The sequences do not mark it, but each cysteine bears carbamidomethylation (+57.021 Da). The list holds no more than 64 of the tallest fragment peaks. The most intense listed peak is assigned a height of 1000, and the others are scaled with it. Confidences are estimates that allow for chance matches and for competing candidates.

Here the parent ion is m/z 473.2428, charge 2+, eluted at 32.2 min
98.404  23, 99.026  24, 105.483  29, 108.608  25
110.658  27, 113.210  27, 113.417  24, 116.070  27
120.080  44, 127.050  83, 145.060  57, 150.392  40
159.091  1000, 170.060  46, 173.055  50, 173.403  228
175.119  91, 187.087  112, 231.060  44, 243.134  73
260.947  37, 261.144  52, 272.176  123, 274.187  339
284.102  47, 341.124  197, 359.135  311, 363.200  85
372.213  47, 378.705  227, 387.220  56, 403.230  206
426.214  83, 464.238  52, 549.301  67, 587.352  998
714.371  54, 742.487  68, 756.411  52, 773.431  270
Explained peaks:
175.119 y1
274.187 y2
403.230 y3
587.352 y5
773.431 y6
387.220 y6^2
173.055 b2
359.135 b3
756.411 y6-17
378.705 y6-17^2
341.124 b3-18
145.060 a2
464.238 parent-18^2
159.091 immonium W
Suggested sequence: GDWLAEVR
How sure: 0.95
Molecular formula: C42H64N12O13 | Precursor mass error: -0.6 ppm | Backbone bonds with an ion: 5 of 7 | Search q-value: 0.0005 | Observed mass: 944.471 Da

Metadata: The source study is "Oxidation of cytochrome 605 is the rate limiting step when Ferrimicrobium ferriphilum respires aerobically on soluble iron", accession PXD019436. The sample was sourced from Ferrimicrobium acidiphilum DSM 19497. Recorded for this sample: strain: DSM 19497; material: cells. Proteolytic enzyme: trypsin. MS/MS on Orbitrap Fusion, fragmentation by HCD.